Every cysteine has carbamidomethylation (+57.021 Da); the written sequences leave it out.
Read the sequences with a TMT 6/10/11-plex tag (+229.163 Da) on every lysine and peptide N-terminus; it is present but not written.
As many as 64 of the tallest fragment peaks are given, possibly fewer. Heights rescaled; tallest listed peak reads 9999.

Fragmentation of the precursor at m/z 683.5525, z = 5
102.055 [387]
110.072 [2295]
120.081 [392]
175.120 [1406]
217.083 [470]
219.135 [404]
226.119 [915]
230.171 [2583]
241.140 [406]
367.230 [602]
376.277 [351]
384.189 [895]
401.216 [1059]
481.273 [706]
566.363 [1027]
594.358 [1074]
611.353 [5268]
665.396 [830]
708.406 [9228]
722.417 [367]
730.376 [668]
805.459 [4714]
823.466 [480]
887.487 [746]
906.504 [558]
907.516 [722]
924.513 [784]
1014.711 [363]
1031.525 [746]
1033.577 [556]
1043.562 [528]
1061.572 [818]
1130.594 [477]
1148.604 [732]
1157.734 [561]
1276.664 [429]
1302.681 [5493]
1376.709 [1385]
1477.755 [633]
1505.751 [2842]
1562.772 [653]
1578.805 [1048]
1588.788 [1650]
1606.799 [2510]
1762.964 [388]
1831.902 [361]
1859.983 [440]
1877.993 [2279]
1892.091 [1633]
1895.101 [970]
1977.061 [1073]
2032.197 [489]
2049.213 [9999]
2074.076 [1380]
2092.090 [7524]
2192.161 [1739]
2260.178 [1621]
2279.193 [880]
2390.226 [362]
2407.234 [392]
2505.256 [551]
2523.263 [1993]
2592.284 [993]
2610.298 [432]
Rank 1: HNIAGTTHSGAEKDVDVSEDSPPPLPER (prob. 99%)
PTMs: only the fixed ones | Molecular formula: C140[13C]8H235N39[15N]2O51 | Mass error: -0.1 ppm | Intensity explained: 57% | Bonds covered: 20 of 27 | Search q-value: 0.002
Interpreted peaks:
- imm E, 102.055
- imm H, 110.072
- y1, 175.120
- internal SE, 217.083
- tag ion, 230.171
- b2^2, 241.140
- b1, 367.230
- y3-NH3, 384.189
- y3, 401.216
- b2, 481.273
- a3, 566.363
- b3, 594.358
- y5, 611.353
- b4, 665.396
- y6, 708.406
- b5, 722.417
- y7, 805.459
- b6, 823.466
- b7-H2O, 906.504
- b7, 924.513
- a8, 1033.577
- b8-H2O, 1043.562
- b8, 1061.572
- b9-H2O, 1130.594
- b9, 1148.604
- b11, 1276.664
- b13, 1762.964
- b14-H2O, 1859.983
- b14, 1877.993
- b15, 1977.061
- b16-H2O, 2074.076
- b16, 2092.090
- b18-H2O, 2260.178
- b19-NH3, 2390.226
- b19, 2407.234
- b21-NH3, 2592.284

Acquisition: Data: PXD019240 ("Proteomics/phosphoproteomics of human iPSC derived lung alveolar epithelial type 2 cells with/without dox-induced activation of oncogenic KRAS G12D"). The sample was taken from Homo sapiens. The sample: strain: iPSC line with NKX2-1 GFP and SFTPC tdTomato reporters; material: iPSC-derived alveolar epithelial type 2 cells; genotype: doxycycline-inducible KRAS G12D in AAVS1; extract: whole proteome; tmt mix: doxycycline vs vehicle. The protein sample was treated with trypsin for digestion. MS used: Q Exactive HF-X. Processing: isotope clusters collapsed and converted to charge 1; other peaks left as measured.